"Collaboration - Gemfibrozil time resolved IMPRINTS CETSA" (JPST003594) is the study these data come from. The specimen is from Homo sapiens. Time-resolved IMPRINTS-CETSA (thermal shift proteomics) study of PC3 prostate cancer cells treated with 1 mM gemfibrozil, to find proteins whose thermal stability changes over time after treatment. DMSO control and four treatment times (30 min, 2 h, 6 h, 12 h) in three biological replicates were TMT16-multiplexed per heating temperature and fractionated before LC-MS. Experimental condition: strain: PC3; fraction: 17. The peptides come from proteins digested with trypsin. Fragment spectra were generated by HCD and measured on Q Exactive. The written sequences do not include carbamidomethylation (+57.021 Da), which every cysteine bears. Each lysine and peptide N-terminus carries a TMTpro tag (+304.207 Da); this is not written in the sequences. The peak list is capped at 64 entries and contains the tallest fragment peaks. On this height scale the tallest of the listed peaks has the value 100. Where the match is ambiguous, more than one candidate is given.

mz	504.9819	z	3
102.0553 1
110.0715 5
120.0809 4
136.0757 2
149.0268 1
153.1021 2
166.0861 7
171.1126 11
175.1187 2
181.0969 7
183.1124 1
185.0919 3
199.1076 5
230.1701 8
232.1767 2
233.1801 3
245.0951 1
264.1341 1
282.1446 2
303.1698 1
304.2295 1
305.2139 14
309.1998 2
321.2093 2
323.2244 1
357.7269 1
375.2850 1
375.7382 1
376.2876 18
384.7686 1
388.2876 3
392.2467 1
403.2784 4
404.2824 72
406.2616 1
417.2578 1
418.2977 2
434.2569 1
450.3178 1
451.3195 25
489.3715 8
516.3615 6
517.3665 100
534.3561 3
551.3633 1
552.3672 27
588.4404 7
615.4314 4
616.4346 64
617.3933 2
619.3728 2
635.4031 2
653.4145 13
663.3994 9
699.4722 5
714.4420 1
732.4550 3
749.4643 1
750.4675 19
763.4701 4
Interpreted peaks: 451.3195 is y1; 552.3672 is y2; 653.4145 is y3; 750.4675 is y4; 375.7382 is y4++; 404.2824 is b1; 517.3665 is b2; 616.4346 is b3; 763.4701 is b4; 534.3561 is y2-H2O; 635.4031 is y3-H2O; 732.4550 is y4-H2O; 699.4722 is b4-CH4SO; 376.2876 is a1; 489.3715 is a2; 588.4404 is a3; 171.1126 is internal PT-CO; 181.0969 is internal PT-H2O; 199.1076 is internal PT; 245.0951 is internal M(ox)P; 305.2139 is cleaved tag
Likeliest peptide: VIVM(ox)PTTK (prob. 99%)
PTMs: oxidation on M4 | Calculated mass: 1511.9242 Da | Intensity explained: 81% | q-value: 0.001 | Organism: Homo sapiens | Order not shown by the fragments: none